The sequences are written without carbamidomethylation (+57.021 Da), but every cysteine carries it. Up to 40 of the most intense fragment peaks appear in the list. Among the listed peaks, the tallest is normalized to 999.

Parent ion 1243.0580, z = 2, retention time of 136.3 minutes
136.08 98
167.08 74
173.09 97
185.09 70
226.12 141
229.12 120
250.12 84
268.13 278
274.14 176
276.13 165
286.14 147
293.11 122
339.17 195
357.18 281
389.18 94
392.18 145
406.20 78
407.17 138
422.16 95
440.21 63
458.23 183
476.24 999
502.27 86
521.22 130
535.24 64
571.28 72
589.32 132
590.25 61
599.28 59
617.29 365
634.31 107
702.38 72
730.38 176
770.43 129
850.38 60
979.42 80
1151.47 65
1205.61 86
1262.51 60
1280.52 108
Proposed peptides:
1. VEYELSEEGDEPQYLDLPSTAT	0.90
Modifications: none; Precursor error: -2.1 ppm; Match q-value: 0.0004; Protein match: Fibronectin (FN1, P02751); Location: 752-773; Protein's organism: Homo sapiens; Neutral mass: 2484.101 Da; Residues the ladder does not order: V1-E2, S6-E7, G9-D10, P12-D16, P18-T22
Peak assignments: immonium Y (136.08) | int(PS-H2O) (167.08) | y2-H2O (173.09) | int(PS) (185.09) | int(PQ) (226.12) | b2 (229.12) | int(PST-H2O) (268.13) | y3-H2O (274.14) | int(PST) (286.14) | int(EY) (293.11) | int(PSTA) (357.18) | int(PQY) (389.18) | b3 (392.18) | int(YEL) (406.20) | int(EYE) (422.16) | y5-H2O (458.23) | y5 (476.24) | int(PQYL) (502.27) | b4 (521.22) | int(EYEL) (535.24) | y6 (589.32) | int(PQYLD) (617.29) | b5 (634.31) | int(PQYLDL) (730.38) | b7 (850.38) | b8 (979.42) | b10 (1151.47) | y11 (1205.61) | b11-H2O (1262.51) | b11 (1280.52)

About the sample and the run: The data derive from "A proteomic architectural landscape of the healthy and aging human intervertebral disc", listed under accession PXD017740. The biological source of the sample is Homo sapiens. Digestion enzyme: trypsin. Mass spectrometer: Orbitrap Fusion Lumos. Fragmentation method: HCD.